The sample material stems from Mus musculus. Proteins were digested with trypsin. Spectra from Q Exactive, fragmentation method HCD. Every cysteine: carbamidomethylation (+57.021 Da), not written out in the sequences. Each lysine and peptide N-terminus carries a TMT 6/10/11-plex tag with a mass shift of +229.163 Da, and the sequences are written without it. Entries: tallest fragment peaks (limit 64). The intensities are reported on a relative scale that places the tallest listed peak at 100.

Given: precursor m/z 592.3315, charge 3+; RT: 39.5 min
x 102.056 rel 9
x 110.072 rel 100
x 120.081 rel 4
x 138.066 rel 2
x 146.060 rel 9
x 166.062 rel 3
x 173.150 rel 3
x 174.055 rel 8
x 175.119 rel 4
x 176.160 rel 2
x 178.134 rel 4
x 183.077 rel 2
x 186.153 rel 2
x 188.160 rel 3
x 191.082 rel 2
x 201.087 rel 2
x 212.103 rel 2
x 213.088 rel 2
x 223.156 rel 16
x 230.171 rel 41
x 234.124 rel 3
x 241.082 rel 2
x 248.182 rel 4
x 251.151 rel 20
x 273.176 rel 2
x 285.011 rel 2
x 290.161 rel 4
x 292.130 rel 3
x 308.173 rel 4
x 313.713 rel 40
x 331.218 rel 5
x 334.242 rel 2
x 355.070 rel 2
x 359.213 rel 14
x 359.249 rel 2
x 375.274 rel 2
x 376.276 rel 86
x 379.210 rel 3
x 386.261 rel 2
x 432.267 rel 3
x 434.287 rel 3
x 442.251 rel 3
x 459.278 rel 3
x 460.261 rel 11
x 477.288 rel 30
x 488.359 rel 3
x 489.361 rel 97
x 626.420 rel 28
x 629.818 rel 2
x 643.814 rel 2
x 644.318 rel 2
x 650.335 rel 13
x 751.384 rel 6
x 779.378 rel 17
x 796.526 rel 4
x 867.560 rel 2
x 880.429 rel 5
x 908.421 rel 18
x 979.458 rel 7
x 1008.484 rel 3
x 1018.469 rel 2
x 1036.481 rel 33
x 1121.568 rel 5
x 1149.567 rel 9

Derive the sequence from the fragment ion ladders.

The precursor at m/z 592.3315, charge 3+, has a neutral mass of 1773.973 Da.

From a start of water plus a proton (19.018), the y ions read from the C-terminal end:
y1 376.276: +357.258 = K(+229.16)
y2 489.361: +113.085 = L/I
y3 626.420: +137.059 = H
y5 796.526: +170.106 = a gap that fits A + V, or G + L/I (order open)
y6 867.560: +71.034 = A
Whole peptide (MH+) minus the last y ion: 907.42 = an unassigned stretch

b ladder as read from the N-terminus, with a proton (1.007) as the base:
b1 359.213: +358.206 = E with the terminal +229.16
b2 460.261: +101.048 = T
b3 650.335: +190.074 = W(+3.99)
b4 779.378: +129.043 = E
b5 908.421: +129.043 = E
b6 979.458: +71.037 = A
b7 1036.481: +57.023 = G
b8 1149.567: +113.086 = L/I
(MH+ - H2O) less the final b ion: 607.40 = an unassigned stretch

The match is ETW[+3.9949]EEAGLHLK (calculated mass 1773.967 Da). The masses do not tell L from I, so that choice is not read from the ladders.

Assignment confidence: probable, 90%
Ions assigned: 102.06: imm E, 110.07: imm H, 183.08: int EA-H2O, 201.09: int EA, 223.16: int LH-CO, 230.17: cleaved tag, 251.15: int LH, 292.13: int TW[+3.9949], 308.17: int GLH, 313.71: y3++, 331.22: a1, 359.21: b1, 359.25: y1-NH3, 376.28: y1, 379.21: int AGLH, 432.27: a2, 434.29: y6++, 442.25: b2-H2O, 460.26: b2, 489.36: y2, 626.42: y3, 643.81: b9++, 644.32: b9++ iso1, 650.34: b3, 751.38: a4, 779.38: b4, 796.53: y5, 867.56: y6, 880.43: a5, 908.42: b5, 979.46: b6, 1008.48: a7, 1018.47: b7-H2O, 1036.48: b7, 1121.57: a8, 1149.57: b8